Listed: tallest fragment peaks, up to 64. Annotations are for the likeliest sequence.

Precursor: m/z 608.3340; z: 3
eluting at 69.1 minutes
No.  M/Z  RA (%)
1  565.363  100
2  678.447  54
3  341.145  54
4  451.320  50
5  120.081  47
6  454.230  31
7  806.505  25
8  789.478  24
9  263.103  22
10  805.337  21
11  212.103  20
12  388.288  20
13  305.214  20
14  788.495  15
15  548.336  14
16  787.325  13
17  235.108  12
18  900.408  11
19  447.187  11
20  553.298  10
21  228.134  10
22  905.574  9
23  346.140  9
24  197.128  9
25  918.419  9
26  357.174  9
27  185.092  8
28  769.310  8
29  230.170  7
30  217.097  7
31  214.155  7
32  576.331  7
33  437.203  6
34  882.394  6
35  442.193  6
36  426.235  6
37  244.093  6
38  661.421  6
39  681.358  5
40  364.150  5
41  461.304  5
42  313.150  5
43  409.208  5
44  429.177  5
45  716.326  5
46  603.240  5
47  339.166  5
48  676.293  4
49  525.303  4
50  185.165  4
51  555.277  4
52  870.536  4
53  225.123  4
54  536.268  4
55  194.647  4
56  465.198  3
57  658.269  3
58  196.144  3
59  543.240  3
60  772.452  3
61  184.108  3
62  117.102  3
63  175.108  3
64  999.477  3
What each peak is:
imm(F)	120.081
internal PN-CO	184.108
internal PN	212.103
internal VQ	228.134
a2	235.108
internal NE	244.093
b2	263.103
intact tag	305.214
internal TPN	313.150
internal NEL-H2O	339.166
internal PNE	341.145
b3-H2O	346.140
internal NEL	357.174
b3	364.150
a4	437.203
internal TPNE	442.193
b4-H2O	447.187
y1	451.320
internal PNEL	454.230
b4	465.198
y2-NH3	548.336
internal PNELV	553.298
y2	565.363
y3-NH3	661.421
b6	676.293
y3	678.447
internal PNELVQ	681.358
b7-H2O	787.325
y4-H2O	788.495
y4-NH3	789.478
b7	805.337
y4	806.505
b8-H2O	900.408
y5	905.574
b8	918.419
b9-H2O	999.477
What it could be:
#1 FDTTPNELVQLNK(tmtpro) [very strong, 99%]
PTMs: a TMTpro tag on K13; Formula: C75[13C]7H132N18[15N]2O26; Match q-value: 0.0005; Species: Rattus norvegicus; Neutral mass: 1821.980 Da; Order taken from the database: F1-D2, P5-N6

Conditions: organism=Rattus norvegicus. Peptides were generated by digestion with trypsin. Mass spectrometer used: Q Exactive HF.